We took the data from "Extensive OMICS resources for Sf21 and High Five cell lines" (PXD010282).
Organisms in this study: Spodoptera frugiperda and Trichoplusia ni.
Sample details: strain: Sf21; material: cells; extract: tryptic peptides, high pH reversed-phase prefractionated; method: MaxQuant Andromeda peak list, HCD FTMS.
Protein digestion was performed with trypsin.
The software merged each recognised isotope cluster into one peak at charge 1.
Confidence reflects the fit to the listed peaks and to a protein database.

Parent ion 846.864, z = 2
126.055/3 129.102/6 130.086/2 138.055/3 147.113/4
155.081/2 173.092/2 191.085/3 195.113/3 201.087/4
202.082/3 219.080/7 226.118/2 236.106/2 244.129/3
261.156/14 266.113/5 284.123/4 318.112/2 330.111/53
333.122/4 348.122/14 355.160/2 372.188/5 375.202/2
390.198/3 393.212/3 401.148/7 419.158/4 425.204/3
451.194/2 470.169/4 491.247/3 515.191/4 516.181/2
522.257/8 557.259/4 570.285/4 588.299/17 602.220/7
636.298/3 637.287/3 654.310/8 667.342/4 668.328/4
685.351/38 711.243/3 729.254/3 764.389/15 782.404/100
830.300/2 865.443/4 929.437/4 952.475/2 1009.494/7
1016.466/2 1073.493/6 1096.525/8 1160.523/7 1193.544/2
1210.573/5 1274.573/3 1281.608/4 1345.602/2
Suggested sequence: EAM[Oxidation]ANSGSM[Oxidation]PPPTENK [secure, 99%]
Mods: oxidation on M3 and oxidation on M9
Calculated monoisotopic mass: 1691.7131 Da
Bonds covered: 14 of 15
Observed mass: 1691.713 Da
Fragment annotation: 129.102 y1-H2O, 130.086 y1-NH3, 147.113 y1, 173.092 a2, 191.085 int(AM[Oxidation]-CO), 195.113 int(PP), 201.087 b2, 202.082 int(NS), 219.080 int(AM[Oxidation]), 244.129 y2-NH3, 261.156 y2, 284.123 b3-CH4SO, 330.111 b3-H2O, 333.122 int(M[Oxidation]AN), 348.122 b3, 355.160 b4-CH4SO, 372.188 y3-H2O, 390.198 y3, 393.212 int(PPPT), 401.148 b4-H2O, 419.158 b4, 425.204 int(PPTE), 491.247 y4, 515.191 b5-H2O, 522.257 int(PPPTE), 570.285 y5-H2O, 588.299 y5, 602.220 b6-H2O, 636.298 int(PPPTEN), 667.342 y6-H2O, 668.328 y6-NH3, 685.351 y6, 764.389 y7-H2O, 782.404 y7, 865.443 y8-CH4SO, 929.437 y8, 952.475 y9-CH4SO, 1009.494 y10-CH4SO, 1016.466 y9, 1073.493 y10, 1096.525 y11-CH4SO, 1160.523 y11, 1210.573 y12-CH4SO, 1274.573 y12, 1281.608 y13-CH4SO, 1345.602 y13